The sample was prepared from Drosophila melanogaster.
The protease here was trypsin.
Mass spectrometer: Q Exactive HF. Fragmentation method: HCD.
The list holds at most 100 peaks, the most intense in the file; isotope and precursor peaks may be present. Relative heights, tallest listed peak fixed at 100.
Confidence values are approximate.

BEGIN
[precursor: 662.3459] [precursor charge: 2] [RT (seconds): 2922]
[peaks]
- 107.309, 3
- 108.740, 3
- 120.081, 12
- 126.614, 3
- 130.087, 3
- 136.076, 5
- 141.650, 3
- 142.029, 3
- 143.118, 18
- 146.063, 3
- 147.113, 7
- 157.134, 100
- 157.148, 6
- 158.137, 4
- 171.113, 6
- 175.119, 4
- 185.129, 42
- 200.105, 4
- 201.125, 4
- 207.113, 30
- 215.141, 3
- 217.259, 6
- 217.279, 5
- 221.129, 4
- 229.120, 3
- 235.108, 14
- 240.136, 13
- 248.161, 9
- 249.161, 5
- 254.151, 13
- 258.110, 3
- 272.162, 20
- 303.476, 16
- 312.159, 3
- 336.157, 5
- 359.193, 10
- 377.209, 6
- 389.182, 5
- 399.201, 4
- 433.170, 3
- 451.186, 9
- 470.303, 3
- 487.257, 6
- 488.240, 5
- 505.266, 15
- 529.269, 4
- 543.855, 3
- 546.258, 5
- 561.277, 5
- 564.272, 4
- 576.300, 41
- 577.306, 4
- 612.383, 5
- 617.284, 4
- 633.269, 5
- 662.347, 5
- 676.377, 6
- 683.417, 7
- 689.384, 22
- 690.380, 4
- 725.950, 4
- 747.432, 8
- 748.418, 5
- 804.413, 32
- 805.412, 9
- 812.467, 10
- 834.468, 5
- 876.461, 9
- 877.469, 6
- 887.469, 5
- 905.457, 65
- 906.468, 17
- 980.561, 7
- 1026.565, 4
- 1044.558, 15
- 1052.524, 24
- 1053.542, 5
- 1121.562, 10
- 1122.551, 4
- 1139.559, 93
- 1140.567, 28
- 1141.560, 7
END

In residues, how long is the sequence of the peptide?
12 residues in total.

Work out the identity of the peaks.
147.113: y1 | 248.161: y2 | 505.266: y4 | 576.300: y5 | 689.384: y6 | 804.413: y7 | 905.457: y8 | 1052.524: y9 | 1139.559: y10 | 185.129: b2 | 272.162: b3 | 130.087: y1-NH3 | 359.193: y3-H2O | 487.257: y4-H2O | 488.240: y4-NH3 | 561.277: y10-H2O 2+ | 254.151: b3-H2O | 157.134: a2 | 662.347: precursor 2+ | 200.105: internal-AQ | 201.125: internal-IS | 207.113: internal-SF-CO | 229.120: internal-DI | 235.108: internal-SF | 258.110: internal-QE | 336.157: internal-SFT | 451.186: internal-SFTD | 120.081: imm F | 158.137: a2 iso1 | 577.306: y5 iso1 | 805.412: y7 iso1 | 906.468: y8 iso1 | 1140.567: y10 iso1 | 1141.560: y10 iso2

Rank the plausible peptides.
{"AISFTDIAQETK": "near certain"}

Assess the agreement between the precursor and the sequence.
The calculated m/z is 662.3432, so the error is +4.1 ppm.